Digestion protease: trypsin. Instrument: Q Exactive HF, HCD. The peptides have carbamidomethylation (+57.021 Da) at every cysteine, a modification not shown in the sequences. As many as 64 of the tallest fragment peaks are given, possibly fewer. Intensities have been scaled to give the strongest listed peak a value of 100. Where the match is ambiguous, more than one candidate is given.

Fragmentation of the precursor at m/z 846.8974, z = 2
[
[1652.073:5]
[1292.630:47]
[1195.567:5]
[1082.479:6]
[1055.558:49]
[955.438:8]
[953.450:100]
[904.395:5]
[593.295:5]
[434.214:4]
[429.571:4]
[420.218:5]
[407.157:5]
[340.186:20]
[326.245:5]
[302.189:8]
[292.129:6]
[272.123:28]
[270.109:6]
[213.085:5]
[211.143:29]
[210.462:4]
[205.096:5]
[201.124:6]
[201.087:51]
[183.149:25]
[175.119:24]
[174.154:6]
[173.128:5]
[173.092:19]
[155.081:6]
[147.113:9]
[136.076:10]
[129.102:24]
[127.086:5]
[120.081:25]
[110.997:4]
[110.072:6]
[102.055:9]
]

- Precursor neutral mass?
  Applying (m/z − 1.00728) × 2 yields 1691.780 Da.

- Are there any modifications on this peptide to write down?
  Modifications to report: none.

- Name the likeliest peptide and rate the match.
  AEAEPLEPGTTYCVR [0.99]

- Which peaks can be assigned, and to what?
  953.450 y8 | 201.087 b2 | 1292.630 y11 | 211.143 int. PL | 272.123 b3 | 183.149 int. PL-CO | 175.119 y1 | 340.186 int. EPL | 173.092 a2 | 136.076 imm. Y | 102.055 imm. E | 1082.479 y9 | 155.081 int. PG | 1195.567 y10 | 127.086 int. PG-CO | 593.295 b6-H2O | 434.214 y3

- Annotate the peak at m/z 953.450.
  The peak at m/z 953.450 is y8: the last 8 residues (PGTTYCVR), charge 1+.

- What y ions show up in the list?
  y1, y3, y8, y9, y10 and y11.